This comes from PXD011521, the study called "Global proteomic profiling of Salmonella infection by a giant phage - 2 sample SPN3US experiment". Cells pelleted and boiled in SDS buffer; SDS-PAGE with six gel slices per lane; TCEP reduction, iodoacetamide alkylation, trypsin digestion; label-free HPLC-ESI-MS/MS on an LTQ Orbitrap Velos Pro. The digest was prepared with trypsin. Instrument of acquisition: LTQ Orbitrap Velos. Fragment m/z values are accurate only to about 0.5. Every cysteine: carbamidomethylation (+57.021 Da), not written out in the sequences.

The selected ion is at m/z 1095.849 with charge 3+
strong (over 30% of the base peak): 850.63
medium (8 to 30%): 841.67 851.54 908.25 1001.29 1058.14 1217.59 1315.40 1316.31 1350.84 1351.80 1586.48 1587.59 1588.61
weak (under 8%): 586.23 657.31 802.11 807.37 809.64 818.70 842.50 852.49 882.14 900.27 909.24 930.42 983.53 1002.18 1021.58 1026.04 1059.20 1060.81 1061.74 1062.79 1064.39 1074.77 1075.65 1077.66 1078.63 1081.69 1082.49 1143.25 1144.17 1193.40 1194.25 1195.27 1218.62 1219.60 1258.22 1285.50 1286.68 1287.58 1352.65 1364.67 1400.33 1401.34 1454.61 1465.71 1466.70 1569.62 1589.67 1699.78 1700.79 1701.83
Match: GDGEQVAGGETVANWDPHTM(+15.99)PVITEVSGFIR [about even, 45%]; GDGEQVAGGETVANWDPHTM(+15.99)PVITEVAGYIR [about even, 40%]
Peak identities under the best match: {"b6": 586.23, "b7": 657.31, "y7": 807.37, "y15(2+)": 850.63, "b10": 900.27, "y8 or y16(2+)": 908.25, "b11": 1001.29, "b11 13C": 1002.18, "y9": 1021.58, "y18(2+)": 1058.14, "y21(2+)": 1193.40, "y11": 1217.59, "y11 13C": 1218.62, "y22(2+)": 1258.22, "b14": 1285.50, "y23(2+)": 1286.68, "y24(2+)": 1315.40, "y25(2+)": 1350.84, "y12": 1364.67, "y26(2+)": 1400.33, "y13": 1465.71, "y13 13C": 1466.70, "b16": 1586.48, "b16 13C": 1587.59, "y15": 1699.78, "y15 13C": 1700.79}